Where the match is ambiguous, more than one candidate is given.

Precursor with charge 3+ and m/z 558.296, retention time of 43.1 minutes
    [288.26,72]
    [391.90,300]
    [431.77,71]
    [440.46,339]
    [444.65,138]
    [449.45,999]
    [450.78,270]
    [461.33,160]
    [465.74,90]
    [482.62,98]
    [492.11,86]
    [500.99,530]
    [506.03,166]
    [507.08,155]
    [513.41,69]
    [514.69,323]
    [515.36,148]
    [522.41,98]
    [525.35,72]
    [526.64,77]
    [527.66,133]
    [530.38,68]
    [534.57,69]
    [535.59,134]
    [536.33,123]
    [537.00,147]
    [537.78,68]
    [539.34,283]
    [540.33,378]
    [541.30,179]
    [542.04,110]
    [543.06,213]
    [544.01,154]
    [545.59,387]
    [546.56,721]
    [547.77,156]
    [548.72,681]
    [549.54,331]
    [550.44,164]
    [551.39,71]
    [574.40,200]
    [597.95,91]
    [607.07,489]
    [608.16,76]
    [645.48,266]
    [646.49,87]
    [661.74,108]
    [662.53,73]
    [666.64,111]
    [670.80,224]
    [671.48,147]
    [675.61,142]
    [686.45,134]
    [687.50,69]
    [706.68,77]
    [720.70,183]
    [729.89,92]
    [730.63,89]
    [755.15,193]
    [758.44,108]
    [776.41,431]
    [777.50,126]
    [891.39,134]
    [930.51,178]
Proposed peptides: {"[-17.0265]-QVLHTVDDHAIQVSK": "almost certain, 99%"}
Modifications: cyclisation to pyroglutamate on the N-terminus
Elemental formula: C73H117N21O24
Precursor neutral mass: 1671.866 Da
Residues whose order the peaks leave open: Q1-L3, H4-D7, I11-Q12, S14-K15
Marked peaks: 574.40 y5, 645.48 y6, 391.90 y7^2, 449.45 y8^2, 675.61 y12^2, 776.41 b7, 891.39 b8, 514.69 b9^2, 670.80 b12^2, 720.70 b13^2, 758.44 b7-18, 461.33 y4 or b4, 597.95 b11-18^2 or y11-18^2, 607.07 y11^2 or b11^2, 646.49 y6+i, 777.50 b7+i

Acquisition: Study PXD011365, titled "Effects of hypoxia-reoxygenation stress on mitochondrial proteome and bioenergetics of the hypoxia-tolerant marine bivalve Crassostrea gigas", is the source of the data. The origin of the sample is Magallana gigas. Experimental condition: material: gill mitochondria. Digestion: trypsin. Fragmentation was carried out by CID. Fragments were measured at unit resolution, so match them within 0.5 m/z.